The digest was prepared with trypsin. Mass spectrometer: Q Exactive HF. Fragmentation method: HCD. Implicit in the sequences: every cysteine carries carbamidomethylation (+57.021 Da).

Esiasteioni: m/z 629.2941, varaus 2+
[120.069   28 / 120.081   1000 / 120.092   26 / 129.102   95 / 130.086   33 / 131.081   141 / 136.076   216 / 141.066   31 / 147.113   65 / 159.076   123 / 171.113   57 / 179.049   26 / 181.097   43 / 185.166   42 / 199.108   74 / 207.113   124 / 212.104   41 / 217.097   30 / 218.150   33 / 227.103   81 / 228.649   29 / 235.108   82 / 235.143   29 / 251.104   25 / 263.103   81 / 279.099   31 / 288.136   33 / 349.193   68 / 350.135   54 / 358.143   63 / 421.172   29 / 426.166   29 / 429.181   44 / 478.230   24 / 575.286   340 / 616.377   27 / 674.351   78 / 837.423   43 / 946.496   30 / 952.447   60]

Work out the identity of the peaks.
120.081: immonium F
129.102: y1-H2O
130.086: y1-NH3
131.081: a2
136.076: immonium Y
141.066: b2-H2O
147.113: y1
159.076: b2
199.108: PE-CO internal
207.113: SF-CO internal
217.097: SF-H2O internal
218.150: y2
227.103: PE internal
235.108: SF internal
251.104: DY-CO internal
263.103: FD internal
279.099: DY internal
288.136: b3-H2O
349.193: y3
350.135: SFD internal
358.143: PEM internal
421.172: b4
426.166: FDY internal
429.181: PEMA internal
478.230: y4
575.286: y5
674.351: y6
837.423: y7
952.447: y8

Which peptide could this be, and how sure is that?
ASFDYVPEMAK [high]

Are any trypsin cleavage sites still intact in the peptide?
None were missed.

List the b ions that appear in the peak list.
b2 and b4.

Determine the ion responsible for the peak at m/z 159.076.
Ion b2 is the peak at m/z 159.076: the first 2 residues (AS), charge 1+.